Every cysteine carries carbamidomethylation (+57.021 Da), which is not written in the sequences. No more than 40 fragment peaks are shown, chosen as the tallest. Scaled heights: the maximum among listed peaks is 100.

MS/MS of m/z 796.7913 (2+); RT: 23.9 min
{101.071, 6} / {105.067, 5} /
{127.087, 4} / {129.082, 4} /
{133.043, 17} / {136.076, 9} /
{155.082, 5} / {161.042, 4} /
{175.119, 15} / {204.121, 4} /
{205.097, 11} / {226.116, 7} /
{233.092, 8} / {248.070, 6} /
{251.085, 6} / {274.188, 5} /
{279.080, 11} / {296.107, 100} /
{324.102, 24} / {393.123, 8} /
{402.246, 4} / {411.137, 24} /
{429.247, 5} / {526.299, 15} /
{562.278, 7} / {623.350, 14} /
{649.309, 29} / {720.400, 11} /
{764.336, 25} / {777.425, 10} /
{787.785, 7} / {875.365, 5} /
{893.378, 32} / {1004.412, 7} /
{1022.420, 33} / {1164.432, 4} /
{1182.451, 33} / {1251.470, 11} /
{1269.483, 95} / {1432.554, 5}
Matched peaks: immonium Q 101.071 | a1 133.043 | immonium Y 136.076 | y1 175.119 | internal-SC 248.070 | y2 274.188 | a2 296.107 | b2 324.102 | b3-H2O 393.123 | y3 402.246 | b3 411.137 | y4 562.278 | y5 649.309 | y6 764.336 | precursor-H2O^2+ 787.785 | y7-H2O 875.365 | y7 893.378 | y8-H2O 1004.412 | y8 1022.420 | y9-H2O 1164.432 | y9 1182.451 | y10-H2O 1251.470 | y10 1269.483 | y11 1432.554
Best candidate: CYSCEEDSCQVR
Reliability: high
Formula: C60H93N19O26S3
Monoisotopic mass: 1591.5701 Da
Protein match: Mucin-5B (MUC5B, Q9HC84)
Location: 5650-5661
Protein's organism: Homo sapiens
Specificity: one end was not made by the enzyme
Stretches of unproven order: none

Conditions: The sample was prepared from Homo sapiens. The study asks whether the salivary proteome differs between Parkinson's disease patients and age- and sex-matched healthy controls, as a potential source of biomarkers. Saliva from 24 patients and 15 controls was analysed by label-free LC-MS/MS, and upstream regulators were predicted. The sample: material: saliva. Protease for the digest: trypsin. The instrument was Q Exactive.